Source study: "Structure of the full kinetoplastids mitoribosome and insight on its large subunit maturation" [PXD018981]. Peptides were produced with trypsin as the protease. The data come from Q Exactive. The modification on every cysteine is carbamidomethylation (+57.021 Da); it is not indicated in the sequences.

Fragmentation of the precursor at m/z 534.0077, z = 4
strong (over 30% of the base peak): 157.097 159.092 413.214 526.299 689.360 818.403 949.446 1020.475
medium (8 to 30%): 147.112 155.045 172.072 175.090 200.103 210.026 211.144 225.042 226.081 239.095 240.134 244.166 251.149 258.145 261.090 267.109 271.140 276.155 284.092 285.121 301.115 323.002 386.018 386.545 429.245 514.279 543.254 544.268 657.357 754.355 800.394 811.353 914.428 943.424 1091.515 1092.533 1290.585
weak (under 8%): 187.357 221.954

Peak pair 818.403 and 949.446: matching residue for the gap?
The step is 131.043; methionine (M) has residue mass 131.040 and matches it.

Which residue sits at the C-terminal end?
K, lysine.

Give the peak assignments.
y1 147.112 | y2 276.155 | y3 413.214 | y4 526.299 | y5 689.360 | y6 818.403 | y7 949.446 | y8 1020.475 | y9 1091.515 | b2 157.097 | b3 271.140 | b8 914.428 | y2-H2O 258.145 | y6-H2O 800.394 | internal GN 172.072 | internal AQ 200.103 | internal IH 251.149 | internal ME 261.090 | internal HE 267.109 | internal GNE 301.115 | internal KWAQ 514.279 | internal EYIH 543.254 | imm. W 159.092

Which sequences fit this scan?
* VGNEEKWAQAAMEYIHEK (0.99)